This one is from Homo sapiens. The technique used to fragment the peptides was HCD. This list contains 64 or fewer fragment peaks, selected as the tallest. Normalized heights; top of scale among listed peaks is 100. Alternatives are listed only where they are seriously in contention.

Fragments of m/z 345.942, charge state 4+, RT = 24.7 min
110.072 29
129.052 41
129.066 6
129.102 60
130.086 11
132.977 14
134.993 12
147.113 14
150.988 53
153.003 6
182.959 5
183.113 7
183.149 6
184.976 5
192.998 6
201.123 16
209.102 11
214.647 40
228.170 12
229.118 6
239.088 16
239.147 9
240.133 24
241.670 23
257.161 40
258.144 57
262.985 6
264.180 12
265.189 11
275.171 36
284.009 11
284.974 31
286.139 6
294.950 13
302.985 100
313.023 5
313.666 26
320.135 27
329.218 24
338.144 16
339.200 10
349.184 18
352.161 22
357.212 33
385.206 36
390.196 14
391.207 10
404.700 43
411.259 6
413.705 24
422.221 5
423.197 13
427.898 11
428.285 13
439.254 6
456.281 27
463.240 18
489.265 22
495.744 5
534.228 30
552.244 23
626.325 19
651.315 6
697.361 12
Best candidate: VKEVVEAHVDQK
Confidence: very high, 99%
Calculated monoisotopic mass: 1379.7409 Da | Protein match: Glutamine amidotransferase-like class 1 domain-containing protein 3, mitochondrial (GATD3, P0DPI2) | Position in protein: 222-233 | Species: Homo sapiens | Precursor neutral mass: 1379.739 Da | Stretches of unproven order: none
Peaks accounted for: 110.072 Imm-H, 129.102 y1-H2O+, 130.086 y1-NH3+, 147.113 y1+, 228.170 b2+, 257.161 y2-H2O+, 258.144 y2-NH3+, 275.171 y2+, 313.666 y5++, 320.135 internal EAH-H2O, 329.218 a3+, 338.144 internal EAH, 339.200 b3-H2O+, 349.184 y6++, 352.161 internal HVD, 357.212 b3+, 390.196 y3+, 404.700 y7-H2O++, 413.705 y7++, 423.197 internal AHVD, 427.898 y11+++, 428.285 a4+, 439.254 b4-NH3+, 456.281 b4+, 463.240 y8++, 489.265 y4+, 626.325 y5+, 697.361 y6+